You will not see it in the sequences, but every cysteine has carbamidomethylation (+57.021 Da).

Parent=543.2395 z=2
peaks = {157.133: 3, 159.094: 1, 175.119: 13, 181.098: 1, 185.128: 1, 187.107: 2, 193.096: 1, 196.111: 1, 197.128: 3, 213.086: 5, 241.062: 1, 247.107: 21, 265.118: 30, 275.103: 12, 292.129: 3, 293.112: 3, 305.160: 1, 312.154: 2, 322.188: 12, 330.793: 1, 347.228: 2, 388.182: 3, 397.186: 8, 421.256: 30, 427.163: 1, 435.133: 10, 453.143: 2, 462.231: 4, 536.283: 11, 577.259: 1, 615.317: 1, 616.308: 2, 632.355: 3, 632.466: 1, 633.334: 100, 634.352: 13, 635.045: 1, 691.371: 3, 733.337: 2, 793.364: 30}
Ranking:
1. EYCPN(deam)VFR, secure
Chemical formula: C48H68N12O15S
Monoisotopic mass: 1084.4648 Da
Matched intensity: 79%
Bond coverage: 6 of 7
From protein: 1-phosphatidylinositol-5-phosphate 4-kinase (ppk-2, Q9BL73)
Position in protein: 86-93
Protein's organism: Caenorhabditis elegans
Neutral mass: 1084.464 Da
Order taken from the database: E1-Y2
Peak labels: 175.12 y1, 213.09 internal-PN(deam), 265.12 a2, 275.10 b2-H2O, 293.11 b2, 305.16 y2-NH3, 312.15 internal-PN(deam)V, 322.19 y2, 397.19 y6++, 421.26 y3, 435.13 b3-H2O, 453.14 b3, 536.28 y4, 616.31 y5-NH3, 633.33 y5, 793.36 y6

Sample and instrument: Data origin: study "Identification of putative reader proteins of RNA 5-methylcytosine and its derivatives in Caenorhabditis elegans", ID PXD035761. organism=Caenorhabditis elegans. Sample details: material: whole worm lysate, RNA bait pulldown; time: gravid adult; medium: NGM plates with E. coli HB101. For digestion, trypsin was used. The measurements were made on Q Exactive. Note that fragments of known charge are reported as if singly charged.